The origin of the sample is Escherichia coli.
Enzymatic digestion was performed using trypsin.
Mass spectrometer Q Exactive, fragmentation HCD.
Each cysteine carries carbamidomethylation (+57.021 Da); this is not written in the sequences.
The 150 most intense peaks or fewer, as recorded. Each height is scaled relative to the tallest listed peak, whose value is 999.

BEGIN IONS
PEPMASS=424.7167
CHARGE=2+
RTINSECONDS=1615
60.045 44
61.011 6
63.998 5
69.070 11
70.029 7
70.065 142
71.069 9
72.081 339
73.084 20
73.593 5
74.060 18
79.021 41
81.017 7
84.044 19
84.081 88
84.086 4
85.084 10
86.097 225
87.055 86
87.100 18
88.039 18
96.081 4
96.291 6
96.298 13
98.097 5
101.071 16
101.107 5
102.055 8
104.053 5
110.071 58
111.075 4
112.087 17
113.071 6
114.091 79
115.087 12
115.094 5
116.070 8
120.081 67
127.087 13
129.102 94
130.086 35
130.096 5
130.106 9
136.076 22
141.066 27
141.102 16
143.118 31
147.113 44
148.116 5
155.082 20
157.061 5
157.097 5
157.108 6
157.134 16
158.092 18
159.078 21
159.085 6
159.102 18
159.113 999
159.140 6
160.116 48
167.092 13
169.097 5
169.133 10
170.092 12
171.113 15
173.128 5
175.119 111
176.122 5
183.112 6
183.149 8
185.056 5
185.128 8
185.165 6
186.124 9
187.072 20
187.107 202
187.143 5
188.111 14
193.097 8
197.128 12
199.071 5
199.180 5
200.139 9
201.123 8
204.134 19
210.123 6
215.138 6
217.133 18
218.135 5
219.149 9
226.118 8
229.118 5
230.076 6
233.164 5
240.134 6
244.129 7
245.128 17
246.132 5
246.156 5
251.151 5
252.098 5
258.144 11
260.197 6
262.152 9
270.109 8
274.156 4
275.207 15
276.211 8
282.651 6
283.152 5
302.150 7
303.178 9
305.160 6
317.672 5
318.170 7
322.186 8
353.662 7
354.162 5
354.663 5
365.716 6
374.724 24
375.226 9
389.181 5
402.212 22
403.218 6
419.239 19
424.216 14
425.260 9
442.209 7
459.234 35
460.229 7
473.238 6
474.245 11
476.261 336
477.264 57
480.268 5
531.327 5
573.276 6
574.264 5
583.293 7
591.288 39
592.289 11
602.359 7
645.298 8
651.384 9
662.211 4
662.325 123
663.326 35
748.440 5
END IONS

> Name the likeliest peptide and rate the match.
SVADGPFR (secure)

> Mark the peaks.
a1	60.05
immonium P	70.07
immonium P 13C	71.07
immonium V	72.08
immonium V 13C	73.08
immonium D	88.04
immonium R-NH3	112.09
immonium F	120.08
internal GP-CO	127.09
internal VA-CO	143.12
internal GP	155.08
y1-H2O	157.11
y1-NH3	158.09
internal AD-CO	159.08
a2	159.11
a2 13C	160.12
b2-H2O	169.10
internal VA	171.11
y1	175.12
y1 13C	176.12
internal AD	187.07
b2	187.11
b2 13C	188.11
internal PF-CO	217.13
internal PF-CO 13C	218.14
b3-H2O	240.13
internal PF	245.13
internal PF 13C	246.13
b3	258.14
internal DGP	270.11
internal GPF	302.15
y2-NH3	305.16
y2	322.19
y3-NH3	402.21
y3-NH3 13C	403.22
y3	419.24
y4-NH3	459.23
y4	476.26
y4 13C	477.26
y5-H2O	573.28
y5-NH3	574.26
y5	591.29
y5 13C	592.29
y6-NH3	645.30
y6	662.33
y6 13C	663.33